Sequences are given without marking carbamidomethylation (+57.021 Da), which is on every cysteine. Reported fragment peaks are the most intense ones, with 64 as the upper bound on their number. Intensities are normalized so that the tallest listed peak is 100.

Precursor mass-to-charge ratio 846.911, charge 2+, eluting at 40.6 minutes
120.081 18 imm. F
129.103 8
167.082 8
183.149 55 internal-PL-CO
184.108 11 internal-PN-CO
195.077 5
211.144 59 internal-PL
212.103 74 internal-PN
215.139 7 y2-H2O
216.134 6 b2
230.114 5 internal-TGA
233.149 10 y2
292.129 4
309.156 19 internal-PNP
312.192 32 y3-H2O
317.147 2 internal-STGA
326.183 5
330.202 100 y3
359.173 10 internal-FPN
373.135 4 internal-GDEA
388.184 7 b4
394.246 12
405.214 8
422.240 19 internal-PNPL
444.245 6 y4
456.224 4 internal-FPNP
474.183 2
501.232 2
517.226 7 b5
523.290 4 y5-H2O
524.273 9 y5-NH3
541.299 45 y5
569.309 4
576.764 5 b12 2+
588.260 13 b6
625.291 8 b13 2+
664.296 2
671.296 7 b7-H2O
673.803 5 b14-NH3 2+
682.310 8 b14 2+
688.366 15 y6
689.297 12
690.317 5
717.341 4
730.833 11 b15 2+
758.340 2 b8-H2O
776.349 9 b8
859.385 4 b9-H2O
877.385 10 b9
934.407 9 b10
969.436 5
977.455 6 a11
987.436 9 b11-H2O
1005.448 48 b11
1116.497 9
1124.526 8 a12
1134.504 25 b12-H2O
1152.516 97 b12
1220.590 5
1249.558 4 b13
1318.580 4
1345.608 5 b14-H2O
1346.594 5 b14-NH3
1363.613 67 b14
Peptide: SKGDEATSTGAFPNPLT (99%)
Matched intensity: 90%; Bonds covered: 12 of 16; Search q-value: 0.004; Measured neutral mass: 1691.807 Da; Peptide ends: one end was not made by the enzyme; Residues the ladder does not order: S1-K2, G3-D4, T7-S8, L16-T17

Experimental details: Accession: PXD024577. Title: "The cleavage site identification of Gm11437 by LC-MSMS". The sample was sourced from Mus musculus. The sample: strain: Sf9 cells; material: purified protein from culture medium (gel band); genotype: expression of mouse Gm11437-FLAG-His; extract: in-gel digestion. Digestion: trypsin. Run on Q Exactive.